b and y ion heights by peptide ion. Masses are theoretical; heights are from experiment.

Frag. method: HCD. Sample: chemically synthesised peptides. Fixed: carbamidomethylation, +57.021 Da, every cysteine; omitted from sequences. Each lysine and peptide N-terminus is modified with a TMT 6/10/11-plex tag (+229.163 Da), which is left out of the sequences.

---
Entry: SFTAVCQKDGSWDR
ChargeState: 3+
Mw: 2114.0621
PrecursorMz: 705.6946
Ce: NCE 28
mass_to_charge: [175.12,317.20,620.28,636.36,690.89,735.31,735.42,748.40,820.43,899.94,970.98]
y: [667,56,778,167,167,56,111,1000,111,56,389]
label: ["y_1","b_1","y_5","b_4","b_8++","y_6","b_5","b_9++","b_11++","y_13++","b_13++"]

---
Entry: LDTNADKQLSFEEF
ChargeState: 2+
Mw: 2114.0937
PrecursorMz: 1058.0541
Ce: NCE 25
mass_to_charge: [343.25,458.28,608.85,672.88,673.37,729.42,744.41,772.94,846.47,859.44,910.99,975.51,1216.69,1256.67,1344.75,1371.70,1556.78,1657.83]
y: [90,340,30,140,120,440,50,330,320,530,670,1000,30,360,30,30,20,90]
label: ["b_1","b_2","b_7++","b_8++","b_4","b_9++","b_5","b_10++","b_11++","b_6","b_12++","b_13++","b_7","y_8","b_8","y_9","y_11","y_12"]

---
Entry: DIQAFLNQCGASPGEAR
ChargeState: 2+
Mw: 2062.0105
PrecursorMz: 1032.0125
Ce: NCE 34
mass_to_charge: [175.12,246.16,345.20,458.28,529.27,586.34,616.30,657.38,744.36,804.45,904.39,917.53,1146.50,1159.63,1259.58,1406.65,1447.72,1477.69,1534.75,1605.74,1718.83]
y: [286,571,1000,643,428,786,214,643,214,643,143,428,357,143,357,428,71,286,143,214,143]
label: ["y_1","y_2","b_1","b_2","y_5","b_3","y_6","b_4","y_8","b_5","y_9","b_6","y_11","b_8","y_12","y_13","b_11","y_14","b_12","y_15","y_16"]

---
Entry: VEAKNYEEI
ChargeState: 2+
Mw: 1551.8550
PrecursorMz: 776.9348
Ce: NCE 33
mass_to_charge: [132.10,329.24,443.79,458.28,500.81,529.32,582.34,646.87,711.39,886.58,1000.62,1024.55,1095.59,1224.63,1292.73]
y: [10,270,150,250,230,70,290,930,1000,20,20,60,110,160,10]
label: ["y_1","b_1","b_4++","b_2","b_5++","b_3","b_6++","b_7++","b_8++","b_4","b_5","y_6","y_7","y_8","b_7"]

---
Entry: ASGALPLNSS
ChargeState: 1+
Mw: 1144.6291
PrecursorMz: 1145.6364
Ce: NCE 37
mass_to_charge: [301.21,307.12,388.24,445.26,516.30,517.26,629.38,726.43,839.52,953.56]
y: [90,20,80,280,1000,50,430,40,30,20]
label: ["b_1","y_3","b_2","b_3","b_4","y_5","b_5","b_6","b_7","b_8"]

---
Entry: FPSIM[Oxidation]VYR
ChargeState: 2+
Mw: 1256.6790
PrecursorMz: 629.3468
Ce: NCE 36
mass_to_charge: [175.12,338.18,377.24,437.25,441.23,474.29,561.32,674.41,784.40,821.44,881.45,920.51,1083.57]
y: [559,78,1000,91,13,26,234,377,26,143,208,52,26]
label: ["y_1","y_2","b_1","y_3","y_7++","b_2","b_3","b_4","y_6","b_5","y_7","b_6","b_7"]

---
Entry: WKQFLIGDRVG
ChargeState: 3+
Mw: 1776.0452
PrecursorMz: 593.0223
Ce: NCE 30
mass_to_charge: [175.11,331.21,387.26,416.25,451.29,503.26,524.82,581.36,616.34,637.90,666.42,681.41,723.93,729.43,801.98,876.49,1004.55]
y: [77,923,308,154,385,231,461,923,385,539,231,308,1000,154,77,154,77]
label: ["y_2","y_3","b_2++","b_1","b_3++","y_5","b_4++","b_5++","y_6","b_6++","b_7++","y_10++","b_8++","y_7","b_9++","y_8","y_9"]

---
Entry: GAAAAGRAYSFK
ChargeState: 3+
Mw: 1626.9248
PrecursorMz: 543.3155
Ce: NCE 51
mass_to_charge: [120.08,287.19,358.23,376.28,392.73,428.25,429.27,500.30,523.34,571.34,610.38,628.36,773.44,844.48]
y: [220,250,460,790,120,40,910,1000,220,290,230,220,100,50]
label: ["imm(F)","b_1","b_2","y_1","b_7++","b_8++","b_3","b_4","y_2","b_5","y_3","b_6","y_4","y_5"]

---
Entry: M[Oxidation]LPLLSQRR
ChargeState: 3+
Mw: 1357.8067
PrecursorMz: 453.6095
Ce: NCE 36
mass_to_charge: [166.11,175.12,230.14,273.66,330.20,331.22,377.21,386.74,435.27,459.28,490.29,491.81,546.31,587.34,592.85,659.39,700.43,772.48,813.51,869.53,982.62]
y: [36,1000,95,155,107,48,333,24,702,71,738,393,393,24,36,214,214,60,12,131,83]
label: ["y_2++","y_1","y_3++","y_4++","y_5++","y_2","b_1","y_6++","y_7++","y_3","b_2","y_8++","y_4","b_3","b_8++","y_5","b_4","y_6","b_5","y_7","y_8"]